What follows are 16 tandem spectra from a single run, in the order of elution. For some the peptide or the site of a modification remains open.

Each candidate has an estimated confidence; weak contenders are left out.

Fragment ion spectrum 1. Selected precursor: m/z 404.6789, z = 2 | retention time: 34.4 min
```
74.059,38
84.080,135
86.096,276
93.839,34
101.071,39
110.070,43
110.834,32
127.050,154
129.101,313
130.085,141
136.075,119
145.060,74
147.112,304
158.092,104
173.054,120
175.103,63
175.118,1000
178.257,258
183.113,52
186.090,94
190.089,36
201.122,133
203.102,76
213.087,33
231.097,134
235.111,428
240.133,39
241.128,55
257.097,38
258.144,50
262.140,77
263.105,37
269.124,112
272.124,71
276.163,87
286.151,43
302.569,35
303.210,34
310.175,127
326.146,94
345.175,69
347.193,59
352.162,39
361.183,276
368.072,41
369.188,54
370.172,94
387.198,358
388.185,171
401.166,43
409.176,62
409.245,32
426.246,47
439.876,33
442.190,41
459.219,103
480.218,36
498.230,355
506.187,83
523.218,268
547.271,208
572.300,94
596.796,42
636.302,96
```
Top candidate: GDLNM[+15.9949]DK
Match probability: 0.99
Fragment matches: 147.112: y1+ | 262.140: y2+ | 409.176: y3+ | 523.218: y4+ | 636.302: y5+ | 173.054: b2+ | 129.101: y1-H2O+ | 130.085: y1-NH3+ | 345.175: y3-CH4SO+ | 459.219: y4-CH4SO+ | 506.187: y4-NH3+ | 572.300: y5-CH4SO+ | 145.060: a2+ | 258.144: a3+ | 84.080: K-NH3 immonium | 86.096: L/I immonium

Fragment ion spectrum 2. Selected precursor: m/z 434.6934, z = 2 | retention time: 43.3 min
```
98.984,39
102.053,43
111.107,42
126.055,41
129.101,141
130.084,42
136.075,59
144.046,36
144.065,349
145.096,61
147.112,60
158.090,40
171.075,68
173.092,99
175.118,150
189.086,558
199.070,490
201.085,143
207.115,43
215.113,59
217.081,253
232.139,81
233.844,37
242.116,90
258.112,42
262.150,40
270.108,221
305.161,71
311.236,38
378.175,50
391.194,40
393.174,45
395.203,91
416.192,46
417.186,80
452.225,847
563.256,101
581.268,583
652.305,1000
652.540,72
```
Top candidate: DTAEGYGR
Match probability: 0.99
Fragment matches: 175.118: y1+ | 232.139: y2+ | 395.203: y3+ | 452.225: y4+ | 581.268: y5+ | 652.305: y6+ | 217.081: b2+ | 158.090: y1-NH3+ | 215.113: y2-NH3+ | 378.175: y3-NH3+ | 563.256: y5-H2O+ | 199.070: b2-H2O+ | 270.108: b3-H2O+ | 189.086: a2+ | 145.096: int(TA-CO) | 173.092: int(TA) | 201.085: int(AE) | 136.075: Y immonium

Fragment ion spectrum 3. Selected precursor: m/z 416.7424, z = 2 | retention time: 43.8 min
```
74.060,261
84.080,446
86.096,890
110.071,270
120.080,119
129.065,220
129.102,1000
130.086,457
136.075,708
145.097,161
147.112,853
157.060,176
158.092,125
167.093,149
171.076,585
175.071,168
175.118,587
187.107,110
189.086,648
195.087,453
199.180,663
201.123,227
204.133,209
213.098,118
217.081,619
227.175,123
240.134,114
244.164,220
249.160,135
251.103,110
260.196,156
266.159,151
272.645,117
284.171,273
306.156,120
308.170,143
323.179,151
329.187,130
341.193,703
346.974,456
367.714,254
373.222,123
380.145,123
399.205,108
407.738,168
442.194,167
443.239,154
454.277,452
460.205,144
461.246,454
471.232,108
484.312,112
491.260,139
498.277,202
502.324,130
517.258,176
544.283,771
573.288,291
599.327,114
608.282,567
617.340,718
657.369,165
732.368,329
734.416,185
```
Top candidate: SDKELIK
Match probability: 0.50
Competing matches: SDKEIIK, probability 0.50
Leucine and isoleucine cannot be told apart here.
Fragment matches for the leading candidate: 147.112: y1+ | 260.196: y2+ | 502.324: y4+ | 373.222: y6++ | 460.205: b4+ | 573.288: b5+ | 129.102: y1-H2O+ | 130.086: y1-NH3+ | 484.312: y4-H2O+ | 442.194: b4-H2O+ | 175.071: a2+ | 407.738: parent-H2O++ | 84.080: K-NH3 immonium | 86.096: L/I immonium

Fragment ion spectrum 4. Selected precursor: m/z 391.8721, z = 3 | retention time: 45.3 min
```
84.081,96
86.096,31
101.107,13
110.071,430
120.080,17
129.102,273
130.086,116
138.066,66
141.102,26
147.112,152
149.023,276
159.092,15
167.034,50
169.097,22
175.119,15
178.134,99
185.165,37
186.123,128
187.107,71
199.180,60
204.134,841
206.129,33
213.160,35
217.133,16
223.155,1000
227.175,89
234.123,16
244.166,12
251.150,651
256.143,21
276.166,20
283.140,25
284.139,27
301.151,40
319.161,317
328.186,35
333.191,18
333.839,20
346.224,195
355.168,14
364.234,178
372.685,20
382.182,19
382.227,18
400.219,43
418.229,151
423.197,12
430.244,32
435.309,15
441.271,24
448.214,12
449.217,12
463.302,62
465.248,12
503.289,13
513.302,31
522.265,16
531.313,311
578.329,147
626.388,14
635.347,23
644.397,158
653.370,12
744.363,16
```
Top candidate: RKTENDPWK
Match probability: 0.90
Fragment matches: 147.112: y1+ | 333.191: y2+ | 430.244: y3+ | 744.363: b6+ | 372.685: b6++ | 129.102: y1-H2O+ | 130.086: y1-NH3+ | 84.081: K-NH3 immonium | 101.107: K immonium | 159.092: W immonium
Apparently also in the isolation window: HIIVDGK, 2+, precursor 391.23. Ions: 204.134: y2+ | 251.150: b2+ | 319.161: y3+ | 364.234: b3+ | 418.229: y4+ | 463.302: b4+ | 531.313: y5+ | 578.329: b5+ | 635.347: b6+ | 644.397: y6+

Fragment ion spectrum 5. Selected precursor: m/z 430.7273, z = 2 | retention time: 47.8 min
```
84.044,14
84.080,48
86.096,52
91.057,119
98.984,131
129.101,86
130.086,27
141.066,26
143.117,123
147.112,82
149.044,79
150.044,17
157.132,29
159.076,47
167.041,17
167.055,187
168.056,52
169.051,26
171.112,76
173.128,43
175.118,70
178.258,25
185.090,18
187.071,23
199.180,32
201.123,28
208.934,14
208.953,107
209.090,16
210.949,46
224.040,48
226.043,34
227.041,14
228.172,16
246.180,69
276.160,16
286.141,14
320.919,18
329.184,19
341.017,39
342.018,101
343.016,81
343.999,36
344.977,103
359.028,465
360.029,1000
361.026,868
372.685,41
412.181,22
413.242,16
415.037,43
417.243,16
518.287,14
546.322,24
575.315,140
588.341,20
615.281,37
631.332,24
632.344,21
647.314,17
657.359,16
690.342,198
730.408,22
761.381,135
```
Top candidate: VADGTLER
Match probability: 0.99
Fragment matches: 175.118: y1+ | 417.243: y3+ | 518.287: y4+ | 575.315: y5+ | 690.342: y6+ | 761.381: y7+ | 171.112: b2+ | 286.141: b3+ | 372.685: y7-NH3++ | 143.117: a2+ | 84.044: E-H2O immonium | 86.096: L/I immonium

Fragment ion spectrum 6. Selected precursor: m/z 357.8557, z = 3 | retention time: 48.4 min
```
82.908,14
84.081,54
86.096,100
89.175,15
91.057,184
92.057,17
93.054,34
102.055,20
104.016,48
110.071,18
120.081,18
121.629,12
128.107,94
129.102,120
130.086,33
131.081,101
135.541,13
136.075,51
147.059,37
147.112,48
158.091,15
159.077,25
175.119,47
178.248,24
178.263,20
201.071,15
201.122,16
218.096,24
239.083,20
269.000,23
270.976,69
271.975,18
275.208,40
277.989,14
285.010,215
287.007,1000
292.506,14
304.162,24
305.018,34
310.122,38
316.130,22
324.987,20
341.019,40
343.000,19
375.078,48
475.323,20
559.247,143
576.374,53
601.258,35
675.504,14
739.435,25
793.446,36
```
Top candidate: SAC[+71.0371]YTSLKK
Match probability: 0.90
Fragment matches: 147.112: y1+ | 275.208: y2+ | 475.323: y4+ | 576.374: y5+ | 739.435: y6+ | 159.077: b2+ | 129.102: y1-H2O+ | 130.086: y1-NH3+ | 131.081: a2+ | 84.081: K-NH3 immonium | 86.096: L/I immonium | 136.075: Y immonium

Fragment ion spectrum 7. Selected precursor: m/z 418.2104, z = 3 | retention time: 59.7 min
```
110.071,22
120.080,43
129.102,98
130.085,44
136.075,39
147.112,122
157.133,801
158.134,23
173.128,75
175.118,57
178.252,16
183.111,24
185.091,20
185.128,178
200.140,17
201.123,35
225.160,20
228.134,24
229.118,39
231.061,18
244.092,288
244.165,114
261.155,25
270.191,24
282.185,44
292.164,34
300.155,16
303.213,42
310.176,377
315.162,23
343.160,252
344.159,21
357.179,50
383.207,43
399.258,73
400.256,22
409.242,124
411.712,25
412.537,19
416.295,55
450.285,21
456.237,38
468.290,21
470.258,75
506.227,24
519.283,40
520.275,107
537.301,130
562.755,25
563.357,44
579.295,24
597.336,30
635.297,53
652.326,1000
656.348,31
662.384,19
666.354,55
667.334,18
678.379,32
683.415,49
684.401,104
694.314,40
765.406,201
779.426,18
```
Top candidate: KDDDTDFLKR
Match probability: 0.90
Fragment matches: 175.118: y1+ | 303.213: y2+ | 416.295: y3+ | 563.357: y4+ | 282.185: y4++ | 678.379: y5+ | 779.426: y6+ | 562.755: y9++ | 200.140: y3-NH3++ | 412.537: parent-NH3+++ | 120.080: F immonium

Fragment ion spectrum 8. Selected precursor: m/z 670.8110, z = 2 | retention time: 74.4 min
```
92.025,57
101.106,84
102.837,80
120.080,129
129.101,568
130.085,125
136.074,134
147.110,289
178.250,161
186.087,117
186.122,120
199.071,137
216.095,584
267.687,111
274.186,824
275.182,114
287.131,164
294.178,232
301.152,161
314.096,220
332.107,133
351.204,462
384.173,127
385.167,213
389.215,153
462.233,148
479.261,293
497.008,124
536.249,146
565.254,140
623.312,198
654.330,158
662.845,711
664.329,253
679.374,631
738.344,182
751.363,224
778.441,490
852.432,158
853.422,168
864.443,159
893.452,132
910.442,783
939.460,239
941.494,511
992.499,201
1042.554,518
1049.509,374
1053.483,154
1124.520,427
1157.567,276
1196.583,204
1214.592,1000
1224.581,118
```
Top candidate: ESDVGTNC[+71.0371]GLFK
Match probability: 0.90
Fragment matches: 147.110: y1+ | 294.178: y2+ | 853.422: y7+ | 910.442: y8+ | 1124.520: y10+ | 332.107: b3+ | 129.101: y1-H2O+ | 130.085: y1-NH3+ | 992.499: y9-NH3+ | 199.071: b2-H2O+ | 314.096: b3-H2O+ | 101.106: K immonium | 120.080: F immonium

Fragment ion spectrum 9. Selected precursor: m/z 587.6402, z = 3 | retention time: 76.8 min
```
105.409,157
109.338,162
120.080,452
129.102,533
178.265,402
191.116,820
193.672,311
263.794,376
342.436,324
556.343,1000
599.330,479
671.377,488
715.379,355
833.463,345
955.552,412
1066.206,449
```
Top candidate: KLEEVFSEQDPAQLK
Match probability: 0.60
Fragment matches: 556.343: y5+ | 671.377: y6+ | 599.330: b5+ | 129.102: y1-H2O+ | 120.080: F immonium

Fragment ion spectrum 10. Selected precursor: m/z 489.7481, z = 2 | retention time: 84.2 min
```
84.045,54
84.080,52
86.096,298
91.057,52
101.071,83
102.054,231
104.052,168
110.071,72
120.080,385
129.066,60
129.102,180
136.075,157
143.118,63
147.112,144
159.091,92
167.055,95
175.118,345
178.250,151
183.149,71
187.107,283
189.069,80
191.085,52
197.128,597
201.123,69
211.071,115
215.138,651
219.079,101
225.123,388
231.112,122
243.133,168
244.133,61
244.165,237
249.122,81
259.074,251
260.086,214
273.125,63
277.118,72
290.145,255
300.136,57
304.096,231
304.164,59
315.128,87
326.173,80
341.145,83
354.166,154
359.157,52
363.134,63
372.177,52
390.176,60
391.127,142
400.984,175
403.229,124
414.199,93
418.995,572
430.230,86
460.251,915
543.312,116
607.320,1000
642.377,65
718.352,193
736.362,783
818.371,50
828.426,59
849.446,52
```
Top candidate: ELEFGLDR
Match probability: 0.99
Fragment matches: 175.118: y1+ | 290.145: y2+ | 403.229: y3+ | 460.251: y4+ | 607.320: y5+ | 304.164: y5++ | 736.362: y6+ | 849.446: y7+ | 243.133: b2+ | 372.177: b3+ | 718.352: y6-H2O+ | 225.123: b2-H2O+ | 354.166: b3-H2O+ | 102.054: a1+ | 215.138: a2+ | 249.122: int(EF-CO) | 277.118: int(EF) | 84.045: E-H2O immonium | 86.096: L/I immonium | 120.080: F immonium

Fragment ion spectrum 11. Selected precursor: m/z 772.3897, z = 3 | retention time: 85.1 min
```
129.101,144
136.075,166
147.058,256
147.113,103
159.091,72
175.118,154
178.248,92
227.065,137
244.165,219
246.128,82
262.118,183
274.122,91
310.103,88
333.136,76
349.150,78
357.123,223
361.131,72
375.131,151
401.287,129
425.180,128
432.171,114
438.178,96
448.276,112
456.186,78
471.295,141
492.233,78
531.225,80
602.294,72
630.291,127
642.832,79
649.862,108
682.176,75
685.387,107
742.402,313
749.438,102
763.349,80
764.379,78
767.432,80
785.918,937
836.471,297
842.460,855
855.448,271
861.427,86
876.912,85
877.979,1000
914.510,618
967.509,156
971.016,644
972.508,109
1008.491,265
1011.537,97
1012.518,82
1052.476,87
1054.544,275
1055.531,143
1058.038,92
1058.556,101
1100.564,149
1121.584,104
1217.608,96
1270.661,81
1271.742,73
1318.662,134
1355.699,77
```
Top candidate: EAC[+71.0371]WAISNASSGGLQRPDIIR
Match probability: 0.90
Fragment matches: 175.118: y1+ | 401.287: y3+ | 649.862: y12++ | 685.387: y13++ | 742.402: y14++ | 785.918: y15++ | 842.460: y16++ | 877.979: y17++ | 971.016: y18++ | 1058.038: y19++ | 375.131: b3+ | 357.123: b3-H2O+ | 333.136: int(C[+71.0371]W-CO) | 361.131: int(C[+71.0371]W) | 432.171: int(AC[+71.0371]W) | 159.091: W immonium

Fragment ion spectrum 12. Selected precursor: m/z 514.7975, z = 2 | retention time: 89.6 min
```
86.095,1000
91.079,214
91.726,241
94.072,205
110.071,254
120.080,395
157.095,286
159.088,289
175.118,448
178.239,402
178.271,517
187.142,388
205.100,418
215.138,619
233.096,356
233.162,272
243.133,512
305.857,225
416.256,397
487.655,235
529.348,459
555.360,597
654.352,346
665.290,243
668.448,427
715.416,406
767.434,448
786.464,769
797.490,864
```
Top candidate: LEAWLIQR
Match probability: 0.99
Fragment matches: 175.118: y1+ | 416.256: y3+ | 529.348: y4+ | 715.416: y5+ | 786.464: y6+ | 243.133: b2+ | 215.138: a2+ | 86.095: L/I immonium

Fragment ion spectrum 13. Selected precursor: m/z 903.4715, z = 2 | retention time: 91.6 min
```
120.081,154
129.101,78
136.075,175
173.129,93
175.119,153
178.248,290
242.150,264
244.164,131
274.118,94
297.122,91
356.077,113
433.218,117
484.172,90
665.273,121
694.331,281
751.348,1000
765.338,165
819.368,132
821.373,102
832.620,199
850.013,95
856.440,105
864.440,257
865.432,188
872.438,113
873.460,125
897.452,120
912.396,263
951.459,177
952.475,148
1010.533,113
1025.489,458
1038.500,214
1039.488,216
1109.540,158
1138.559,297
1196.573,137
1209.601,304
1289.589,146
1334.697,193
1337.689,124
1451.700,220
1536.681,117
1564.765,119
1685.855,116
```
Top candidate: LQINQAIIFC[+71.0371]NSTNR
Match probability: 0.90
Fragment matches: 175.119: y1+ | 765.338: y6+ | 912.396: y7+ | 1025.489: y8+ | 1138.559: y9+ | 1209.601: y10+ | 1337.689: y11+ | 1451.700: y12+ | 1564.765: y13+ | 242.150: b2+ | 120.081: F immonium
Apparently also in the isolation window: GGGGSFGYSYGGGSGGGFSASSLGGGFGGGSR, 3+, precursor 902.39. Ions: 433.218: y5+ | 694.331: y8+ | 751.348: y9+ | 951.459: y11+ | 1038.500: y12+ | 1109.540: y13+

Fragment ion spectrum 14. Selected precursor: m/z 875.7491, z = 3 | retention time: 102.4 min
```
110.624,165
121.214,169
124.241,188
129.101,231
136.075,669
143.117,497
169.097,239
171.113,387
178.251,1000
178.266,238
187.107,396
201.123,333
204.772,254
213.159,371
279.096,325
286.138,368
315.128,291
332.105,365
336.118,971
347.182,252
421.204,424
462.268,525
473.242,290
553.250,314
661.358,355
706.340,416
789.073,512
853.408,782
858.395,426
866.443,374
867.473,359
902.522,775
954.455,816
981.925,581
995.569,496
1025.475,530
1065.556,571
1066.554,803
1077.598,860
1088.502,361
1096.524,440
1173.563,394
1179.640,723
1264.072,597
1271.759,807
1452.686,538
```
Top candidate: VSEDIEYSHILDQAATFEDSSLR
Match probability: 0.90
Fragment matches: 462.268: y4+ | 706.340: y6+ | 853.408: y7+ | 954.455: y8+ | 1025.475: y9+ | 1096.524: y10+ | 1452.686: y13+ | 187.107: b2+ | 1173.563: b10+ | 169.097: b2-H2O+ | 315.128: int(DQA) | 136.075: Y immonium

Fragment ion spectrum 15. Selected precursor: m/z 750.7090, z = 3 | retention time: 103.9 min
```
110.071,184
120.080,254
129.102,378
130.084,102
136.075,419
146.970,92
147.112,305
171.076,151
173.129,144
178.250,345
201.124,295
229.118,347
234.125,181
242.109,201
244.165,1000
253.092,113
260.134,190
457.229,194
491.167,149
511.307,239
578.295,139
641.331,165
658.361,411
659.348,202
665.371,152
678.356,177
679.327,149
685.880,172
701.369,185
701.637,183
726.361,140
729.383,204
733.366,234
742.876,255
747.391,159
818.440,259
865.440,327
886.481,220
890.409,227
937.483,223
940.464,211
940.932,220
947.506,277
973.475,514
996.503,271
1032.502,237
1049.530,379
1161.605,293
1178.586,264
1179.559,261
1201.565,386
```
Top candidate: KLEC[+71.0371]IAEDVEYEVFHVQK
Match probability: 0.90
Fragment matches: 147.112: y1+ | 511.307: y4+ | 886.481: y7+ | 1049.530: y8+ | 1178.586: y9+ | 940.464: y15++ | 658.361: b5+ | 729.383: b6+ | 973.475: b8+ | 1201.565: b10+ | 129.102: y1-H2O+ | 130.084: y1-NH3+ | 1032.502: y8-NH3+ | 641.331: b5-NH3+ | 110.071: H immonium | 120.080: F immonium | 136.075: Y immonium

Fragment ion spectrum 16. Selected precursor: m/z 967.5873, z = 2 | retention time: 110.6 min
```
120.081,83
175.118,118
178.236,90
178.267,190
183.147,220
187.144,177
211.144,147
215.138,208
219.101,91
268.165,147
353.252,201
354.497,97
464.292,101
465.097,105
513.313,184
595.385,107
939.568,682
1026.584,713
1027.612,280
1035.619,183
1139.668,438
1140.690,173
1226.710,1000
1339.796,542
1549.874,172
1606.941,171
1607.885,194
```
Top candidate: TILGPILSLSPIEAAVAIR
Match probability: 0.90
Fragment matches: 175.118: y1+ | 939.568: y9+ | 1026.584: y10+ | 1139.668: y11+ | 1226.710: y12+ | 1339.796: y13+ | 1606.941: y16+ | 215.138: b2+ | 595.385: b6+ | 464.292: b5-H2O+ | 187.144: a2+ | 183.147: int(PI-CO) | 211.144: int(PI) | 268.165: int(LGP)

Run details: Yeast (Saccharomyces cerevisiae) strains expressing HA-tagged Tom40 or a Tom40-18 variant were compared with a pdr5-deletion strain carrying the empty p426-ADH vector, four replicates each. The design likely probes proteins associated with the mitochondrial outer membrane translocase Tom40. Sample conditions: organism: Saccharomyces cerevisiae. The peptides come from proteins digested with trypsin. Fragment ions were generated by HCD.